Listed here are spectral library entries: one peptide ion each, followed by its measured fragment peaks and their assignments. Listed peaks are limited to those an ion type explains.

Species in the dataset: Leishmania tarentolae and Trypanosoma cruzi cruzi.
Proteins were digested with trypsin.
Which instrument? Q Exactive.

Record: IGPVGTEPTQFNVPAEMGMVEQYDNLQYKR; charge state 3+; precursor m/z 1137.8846
#1 2071.967 = 100.00 <y17>
#2 1774.831 = 19.24 <y14>
#3 1643.788 = 34.69 <y13>
#4 1455.722 = 32.59 <y11>
#5 1379.651 = 50.54 <y23++>
#6 1356.655 = 59.47 <y10>
#7 1340.684 = 49.83 <b13>
#8 1322.678 = 12.81 <b13-H2O>
#9 1227.609 = 38.94 <y9>
#10 1099.555 = 35.25 <y8>
#11 1036.485 = 55.32 <y17++>
#12 936.490 = 29.64 <y7>
#13 821.463 = 45.65 <y6>
#14 687.346 = 47.46 <int. PTQFNV>
#15 670.323 = 15.47 <y10-NH3++>
#16 654.347 = 28.88 <b7>
#17 636.336 = 37.72 <b7-H2O>
#18 626.353 = 12.21 <a7>
#19 594.338 = 17.94 <y4>
#20 588.277 = 18.86 <int. PTQFN>
#21 507.292 = 16.14 <b6-H2O>
#22 486.202 = 20.00 <int. PAEMG>
#23 484.240 = 18.01 <int. PVGTE>
#24 466.282 = 18.18 <y3>
#25 367.234 = 15.30 <b4>
#26 339.239 = 42.85 <a4>
#27 327.166 = 14.86 <int. PTQ>
#28 303.212 = 12.73 <y2>
#29 298.140 = 36.84 <int. PAE>
#30 268.165 = 16.35 <b3>
#31 254.150 = 22.18 <int. GPV>
Certainty: almost certain, 99%

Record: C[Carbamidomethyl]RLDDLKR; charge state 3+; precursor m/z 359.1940
#1 660.278 = 44.70 <b5>
#2 646.352 = 2.69 <y5>
#3 643.255 = 3.57 <b5-NH3>
#4 642.266 = 1.97 <b5-H2O>
#5 545.250 = 15.73 <b4>
#6 531.328 = 4.86 <y4>
#7 528.225 = 2.73 <b4-NH3>
#8 430.223 = 2.69 <b3>
#9 416.298 = 9.85 <y3>
#10 413.196 = 2.26 <b3-NH3>
#11 402.226 = 1.49 <a3>
#12 317.140 = 9.01 <b2>
#13 303.214 = 69.09 <y2>
#14 300.113 = 10.27 <b2-NH3>
#15 286.187 = 4.36 <y2-NH3>
#16 208.653 = 13.01 <y3++>
#17 175.119 = 37.04 <y1>
#18 133.043 = 3.56 <a1>
#19 112.087 = 3.60 <R-NH3 immonium>
#20 88.040 = 8.50 <D immonium>
#21 86.097 = 100.00 <L/I immonium>
#22 84.082 = 10.18 <K-NH3 immonium>
Certainty: almost certain, 99%